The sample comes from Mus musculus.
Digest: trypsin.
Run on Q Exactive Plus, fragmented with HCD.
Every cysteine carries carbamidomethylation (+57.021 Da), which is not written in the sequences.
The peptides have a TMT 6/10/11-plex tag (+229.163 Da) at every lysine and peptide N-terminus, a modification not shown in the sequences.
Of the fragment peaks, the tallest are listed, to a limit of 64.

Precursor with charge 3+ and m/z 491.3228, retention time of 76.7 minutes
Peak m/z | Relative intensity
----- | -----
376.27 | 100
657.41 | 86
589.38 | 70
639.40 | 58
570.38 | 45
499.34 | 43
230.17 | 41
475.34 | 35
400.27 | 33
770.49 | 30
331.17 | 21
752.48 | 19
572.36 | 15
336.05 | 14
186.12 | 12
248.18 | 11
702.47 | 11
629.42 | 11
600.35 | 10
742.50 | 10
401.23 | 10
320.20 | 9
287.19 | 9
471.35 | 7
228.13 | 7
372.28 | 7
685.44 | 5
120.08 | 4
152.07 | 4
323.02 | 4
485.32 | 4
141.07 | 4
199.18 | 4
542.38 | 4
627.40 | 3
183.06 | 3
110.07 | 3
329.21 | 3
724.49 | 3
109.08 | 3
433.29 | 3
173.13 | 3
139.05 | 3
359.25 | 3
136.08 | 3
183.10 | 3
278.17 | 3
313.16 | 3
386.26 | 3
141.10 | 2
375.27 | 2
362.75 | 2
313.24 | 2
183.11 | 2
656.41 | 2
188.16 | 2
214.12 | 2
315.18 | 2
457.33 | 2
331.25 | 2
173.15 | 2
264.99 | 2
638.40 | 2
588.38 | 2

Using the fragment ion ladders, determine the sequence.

Since the precursor at m/z 491.3228 has charge 3+, its neutral mass is 1470.947 Da.

y series, C-terminal end first, starting from the mass of water plus a proton (19.018):
y1 376.27: +357.25 = K(+229.16)
y2 475.34: +99.07 = V
y3 589.38: +114.04 = N
y4 702.47: +113.09 = L/I
Interval from the last y ion to the full peptide (MH+): 769.48 = an open gap

Here is the b series, read from the N-terminus and starting from a proton (1.007):
b1 287.19: +286.18 = G with the terminal +229.16
b2 400.27: +113.08 = L/I
b3 499.34: +99.07 = V
b4 570.38: +71.04 = A
b5 657.41: +87.03 = S
b6 770.49: +113.08 = L/I

This spectrum was matched to GLVASLINVK, which has a computed mass of 1470.954 Da. The steps do not tell L from I, so the letters chosen there are not shown by the ladders.

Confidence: 99%
Peaks accounted for:
| m/z | ion |
|---|---|
| 186.12 | int(NV-28) |
| 214.12 | int(NV) |
| 228.13 | int(IN) |
| 230.17 | cleaved tag |
| 287.19 | b1 |
| 359.25 | y1-17 |
| 372.28 | a2 |
| 376.27 | y1 |
| 400.27 | b2 |
| 457.33 | y2-18 |
| 471.35 | a3 |
| 475.34 | y2 |
| 499.34 | b3 |
| 542.38 | a4 |
| 570.38 | b4 |
| 572.36 | y3-17 |
| 589.38 | y3 |
| 629.42 | a5 |
| 639.40 | b5-18 |
| 657.41 | b5 |
| 685.44 | y4-17 |
| 702.47 | y4 |
| 742.50 | a6 |
| 752.48 | b6-18 |
| 770.49 | b6 |